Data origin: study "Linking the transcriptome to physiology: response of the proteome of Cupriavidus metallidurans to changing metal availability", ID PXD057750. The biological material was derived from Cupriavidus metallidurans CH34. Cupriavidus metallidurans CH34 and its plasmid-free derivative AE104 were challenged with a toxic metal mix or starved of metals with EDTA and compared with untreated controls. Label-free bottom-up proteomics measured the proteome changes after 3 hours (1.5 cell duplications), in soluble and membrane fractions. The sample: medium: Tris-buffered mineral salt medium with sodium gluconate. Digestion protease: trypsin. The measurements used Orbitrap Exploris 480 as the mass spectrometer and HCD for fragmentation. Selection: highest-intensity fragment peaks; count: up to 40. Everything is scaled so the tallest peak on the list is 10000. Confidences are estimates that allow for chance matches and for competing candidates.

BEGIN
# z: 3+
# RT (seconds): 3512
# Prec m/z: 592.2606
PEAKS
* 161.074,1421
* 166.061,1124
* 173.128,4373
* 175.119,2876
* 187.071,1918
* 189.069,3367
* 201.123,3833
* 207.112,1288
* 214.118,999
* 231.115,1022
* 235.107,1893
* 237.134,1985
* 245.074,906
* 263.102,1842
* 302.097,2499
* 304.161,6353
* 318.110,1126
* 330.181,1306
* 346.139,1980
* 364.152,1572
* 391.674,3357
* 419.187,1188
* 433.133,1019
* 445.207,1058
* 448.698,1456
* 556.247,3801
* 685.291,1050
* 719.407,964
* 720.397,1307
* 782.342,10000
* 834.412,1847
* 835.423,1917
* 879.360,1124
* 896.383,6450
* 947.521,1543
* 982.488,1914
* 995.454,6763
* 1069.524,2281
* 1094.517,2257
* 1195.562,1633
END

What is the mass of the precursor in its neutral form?
1773.760 Da, from (m/z − 1.00728) × 3.

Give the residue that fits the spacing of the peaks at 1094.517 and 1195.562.
Taking the difference yields 101.045, in agreement with threonine (T), residue mass 101.048.

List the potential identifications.
MGEDFTVVNPEHDER (confidence 0.99)

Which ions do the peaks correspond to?
a2 = 161.074, int. TV-CO = 173.128, y1 = 175.119, int. GE = 187.071, b2 = 189.069, int. TV = 201.123, int. VN = 214.118, int. DF-CO = 235.107, int. DF = 263.102, int. GED = 302.097, y2 = 304.161, b3 = 318.110, int. DFT-H2O = 346.139, int. DFT = 364.152, y6^2+ = 391.674, y3 = 419.187, y7^2+ = 448.698, y4 = 556.247, y5 = 685.291, y6 = 782.342, y7-NH3 = 879.360, y7 = 896.383, y8 = 995.454, y9 = 1094.517, y10 = 1195.562

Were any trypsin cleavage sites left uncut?
None were missed.

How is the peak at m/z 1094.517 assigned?
mz=1094.517; ion=y9; description=the last 9 residues (VVNPEHDER), charge 1+

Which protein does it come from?
Fused malic enzyme oxidoreductase phosphotransacetylase (maeB1, Q1LIV8), residues 597 to 611.

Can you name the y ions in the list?
y1, y2, y3, y4, y5, y6, y7, y8, y9 and y10.